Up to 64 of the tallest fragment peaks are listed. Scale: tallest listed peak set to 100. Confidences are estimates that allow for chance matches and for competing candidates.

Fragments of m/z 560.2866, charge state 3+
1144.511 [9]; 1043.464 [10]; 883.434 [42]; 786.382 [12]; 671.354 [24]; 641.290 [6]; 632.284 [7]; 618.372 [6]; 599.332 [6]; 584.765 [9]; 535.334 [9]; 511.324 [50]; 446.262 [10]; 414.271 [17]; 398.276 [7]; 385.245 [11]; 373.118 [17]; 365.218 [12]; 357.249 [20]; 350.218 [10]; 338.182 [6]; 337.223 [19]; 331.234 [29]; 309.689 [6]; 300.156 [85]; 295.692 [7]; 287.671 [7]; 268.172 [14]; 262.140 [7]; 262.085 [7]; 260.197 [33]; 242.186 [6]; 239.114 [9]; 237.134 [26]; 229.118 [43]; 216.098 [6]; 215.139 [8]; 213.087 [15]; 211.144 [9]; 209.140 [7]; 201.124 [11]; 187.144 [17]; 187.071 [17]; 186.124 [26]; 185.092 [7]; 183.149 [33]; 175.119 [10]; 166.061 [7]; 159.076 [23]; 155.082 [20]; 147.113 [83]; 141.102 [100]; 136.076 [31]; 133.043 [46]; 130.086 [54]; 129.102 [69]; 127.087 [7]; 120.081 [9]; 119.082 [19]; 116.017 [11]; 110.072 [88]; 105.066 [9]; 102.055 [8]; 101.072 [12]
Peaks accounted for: 110.072 = immonium H | 127.087 = internal-PG-28 | 129.102 = y1-18 | 130.086 = y1-17 | 133.043 = immonium C(cam) | 141.102 = b2-18^2 | 147.113 = y1 | 155.082 = internal-PG | 183.149 = internal-PI-28 | 185.092 = internal-PD-28 | 186.124 = b1 | 209.140 = internal-VH-28 | 211.144 = internal-PI | 213.087 = internal-PD | 237.134 = internal-VH | 239.114 = internal-HT | 242.186 = y2-18 | 260.197 = y2 | 262.085 = internal-TC[Carbamidomethyl] | 268.172 = b4^2 | 309.689 = b5-18^2 | 338.182 = internal-VHT | 350.218 = internal-IVH | 357.249 = y3 | 365.218 = internal-PGPI | 373.118 = internal-C[Carbamidomethyl]PD | 398.276 = b3 | 414.271 = y4 | 511.324 = y5 | 535.334 = b4 | 584.765 = b9^2 | 618.372 = b5-18 | 632.284 = y11-18^2 | 641.290 = y11^2 | 671.354 = y6 | 786.382 = y7 | 883.434 = y8 | 1043.464 = y9 | 1144.511 = y10
ID: [Carbamidomethyl]-KIVHTC[Carbamidomethyl]PDC[Carbamidomethyl]PGPIK, probability 65%; alternatively K[Carbamidomethyl]IVHTC[Carbamidomethyl]PDC[Carbamidomethyl]PGPIK, probability 10%
Too few site-determining ions to place the modification firmly.
Neutral mass: 1677.838 Da

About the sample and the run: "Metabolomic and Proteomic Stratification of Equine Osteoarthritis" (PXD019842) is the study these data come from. Sample origin: Equus caballus. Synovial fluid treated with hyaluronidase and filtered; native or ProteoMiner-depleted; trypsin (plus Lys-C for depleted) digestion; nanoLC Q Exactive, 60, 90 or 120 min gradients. Protease used: trypsin. The mass spectrometer was Q Exactive.